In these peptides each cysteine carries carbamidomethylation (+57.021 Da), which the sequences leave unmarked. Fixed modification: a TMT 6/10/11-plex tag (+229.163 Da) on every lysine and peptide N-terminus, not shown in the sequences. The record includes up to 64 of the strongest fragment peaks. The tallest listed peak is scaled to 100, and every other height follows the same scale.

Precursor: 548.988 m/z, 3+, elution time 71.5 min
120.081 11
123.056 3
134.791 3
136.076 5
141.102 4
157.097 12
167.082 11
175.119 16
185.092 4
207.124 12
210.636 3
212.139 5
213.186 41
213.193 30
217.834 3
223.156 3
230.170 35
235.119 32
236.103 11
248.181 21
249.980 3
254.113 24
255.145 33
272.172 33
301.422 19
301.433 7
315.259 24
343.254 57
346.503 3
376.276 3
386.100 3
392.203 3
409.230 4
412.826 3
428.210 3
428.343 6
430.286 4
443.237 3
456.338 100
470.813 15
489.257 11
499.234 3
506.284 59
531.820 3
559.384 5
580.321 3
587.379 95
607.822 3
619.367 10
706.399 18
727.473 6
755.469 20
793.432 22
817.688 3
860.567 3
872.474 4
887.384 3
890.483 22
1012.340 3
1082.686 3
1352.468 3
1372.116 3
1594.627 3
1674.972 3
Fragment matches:
157.10  int. PS-CO
167.08  int. PS-H2O
175.12  y_1
185.09  int. PS
207.12  int. PH-CO
230.17  cleaved tag
235.12  int. PH
255.15  y_2-NH3
272.17  y_2
315.26  a_1
343.25  b_1
392.20  y_3-NH3
409.23  y_3
428.34  a_2
456.34  b_2
489.26  y_4-NH3
506.28  y_4
559.38  a_3
587.38  b_3
619.37  y_5
706.40  y_6
727.47  a_5
755.47  b_5
793.43  y_7
872.47  y_8-H2O
890.48  y_8
Likeliest peptide: LIMPAPSSLPHPR, confident, 99%
PTMs: only the fixed ones; Calculated monoisotopic mass: 1643.9384 Da; Intensity explained: 71%; Bond coverage: 11 of 12; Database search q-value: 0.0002; Taxon: Mus musculus; Order taken from the database: P4-A5

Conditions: In terms of species, the sample is from Mus musculus. enzyme=trypsin. The mass spectrometer used was Q Exactive HF, with HCD as the fragmentation method.